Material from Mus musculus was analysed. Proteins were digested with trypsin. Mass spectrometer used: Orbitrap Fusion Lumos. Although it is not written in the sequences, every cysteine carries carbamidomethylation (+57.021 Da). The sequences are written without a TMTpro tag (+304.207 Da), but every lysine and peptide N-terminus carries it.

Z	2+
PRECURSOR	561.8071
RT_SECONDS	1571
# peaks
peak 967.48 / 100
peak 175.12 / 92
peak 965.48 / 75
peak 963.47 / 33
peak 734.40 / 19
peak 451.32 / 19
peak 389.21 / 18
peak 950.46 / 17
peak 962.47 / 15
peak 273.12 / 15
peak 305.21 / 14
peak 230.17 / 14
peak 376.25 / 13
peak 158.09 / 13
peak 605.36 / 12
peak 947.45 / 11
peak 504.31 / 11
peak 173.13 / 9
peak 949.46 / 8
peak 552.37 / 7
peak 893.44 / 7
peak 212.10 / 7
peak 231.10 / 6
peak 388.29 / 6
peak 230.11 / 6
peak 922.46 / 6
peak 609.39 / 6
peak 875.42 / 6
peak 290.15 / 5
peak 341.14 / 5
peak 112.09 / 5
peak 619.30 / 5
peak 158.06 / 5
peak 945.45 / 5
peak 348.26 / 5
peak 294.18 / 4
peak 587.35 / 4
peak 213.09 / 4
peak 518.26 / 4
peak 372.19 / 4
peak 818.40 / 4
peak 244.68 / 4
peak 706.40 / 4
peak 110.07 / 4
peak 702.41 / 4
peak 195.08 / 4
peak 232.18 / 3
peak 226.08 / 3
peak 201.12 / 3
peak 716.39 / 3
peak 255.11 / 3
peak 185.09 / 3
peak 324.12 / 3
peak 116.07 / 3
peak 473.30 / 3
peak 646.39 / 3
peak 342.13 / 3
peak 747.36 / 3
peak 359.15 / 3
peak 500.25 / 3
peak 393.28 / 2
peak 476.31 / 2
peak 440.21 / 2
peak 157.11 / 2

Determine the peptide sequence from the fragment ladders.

The precursor m/z of 561.8071 at charge 2+ translates to a neutral mass of 1121.600 Da.

y series (read from the C-terminus; start 19.018, water plus a proton):
y1 175.12: +156.10 = R
y2 290.15: +115.03 = D
y3 389.21: +99.06 = V
y4 518.26: +129.05 = E
y5 619.30: +101.04 = T
y6 747.36: +128.06 = Q
Spacing between the final y ion and MH+: 375.25 = A with the terminal +304.21

Series: b; read from: N-terminus; start: a proton (1.007):
b1 376.25: +375.24 = A with the terminal +304.21
b2 504.31: +128.06 = Q
b3 605.36: +101.05 = T
b4 734.40: +129.04 = E
From the final b ion to the whole peptide (MH+ minus water): 370.20 = an open gap

This spectrum was matched to AQTEVDR, which has a computed mass of 1121.600 Da.

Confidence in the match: confident, 99%
Marked peaks: 175.12 = y1, 290.15 = y2, 389.21 = y3, 518.26 = y4, 619.30 = y5, 747.36 = y6, 376.25 = b1, 504.31 = b2, 605.36 = b3, 734.40 = b4, 157.11 = y1-H2O, 158.09 = y1-NH3, 273.12 = y2-NH3, 372.19 = y3-NH3, 500.25 = y4-H2O, 587.35 = b3-H2O, 716.39 = b4-H2O, 348.26 = a1, 476.31 = a2, 706.40 = a4, 341.14 = int(QTE-H2O), 359.15 = int(QTE), 112.09 = imm. R-NH3, 305.21 = whole tag